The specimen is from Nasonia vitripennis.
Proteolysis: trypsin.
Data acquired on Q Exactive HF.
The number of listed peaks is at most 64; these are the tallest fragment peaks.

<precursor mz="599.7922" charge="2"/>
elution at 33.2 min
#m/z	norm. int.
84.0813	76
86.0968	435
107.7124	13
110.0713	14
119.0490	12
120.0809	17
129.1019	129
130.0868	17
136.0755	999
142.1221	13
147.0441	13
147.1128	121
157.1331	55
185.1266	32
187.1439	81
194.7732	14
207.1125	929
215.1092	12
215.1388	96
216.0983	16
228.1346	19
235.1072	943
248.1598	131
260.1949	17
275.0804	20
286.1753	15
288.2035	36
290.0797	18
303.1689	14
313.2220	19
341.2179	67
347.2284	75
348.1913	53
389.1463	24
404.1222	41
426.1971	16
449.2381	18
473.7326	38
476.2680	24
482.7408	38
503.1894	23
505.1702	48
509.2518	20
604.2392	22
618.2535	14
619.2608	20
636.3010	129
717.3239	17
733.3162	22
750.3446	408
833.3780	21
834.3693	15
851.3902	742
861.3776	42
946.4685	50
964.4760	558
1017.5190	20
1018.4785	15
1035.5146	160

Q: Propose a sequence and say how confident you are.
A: YALTNC(+57.02)EVTK (very strong, 99%)

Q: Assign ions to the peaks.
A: 147.1128: y(1); 248.1598: y(2); 347.2284: y(3); 476.2680: y(4); 636.3010: y(5); 750.3446: y(6); 851.3902: y(7); 426.1971: y(7)^2; 964.4760: y(8); 482.7408: y(8)^2; 1035.5146: y(9); 235.1072: b(2); 348.1913: b(3); 449.2381: b(4); 129.1019: y(1)-H2O; 130.0868: y(1)-NH3; 733.3162: y(6)-NH3; 833.3780: y(7)-H2O; 834.3693: y(7)-NH3; 946.4685: y(8)-H2O; 473.7326: y(8)-H2O^2; 1018.4785: y(9)-NH3; 509.2518: y(9)-H2O^2; 207.1125: a(2); 157.1331: internal AL-CO; 185.1266: internal AL; 187.1439: internal LT-CO; 215.1388: internal LT; 216.0983: internal TN; 275.0804: internal NC(+57.02); 286.1753: internal ALT; 290.0797: internal C(+57.02)E; 389.1463: internal C(+57.02)EV; 404.1222: internal NC(+57.02)E; 503.1894: internal NC(+57.02)EV; 505.1702: internal TNC(+57.02)E; 84.0813: immonium K-NH3; 86.0968: immonium L/I; 136.0755: immonium Y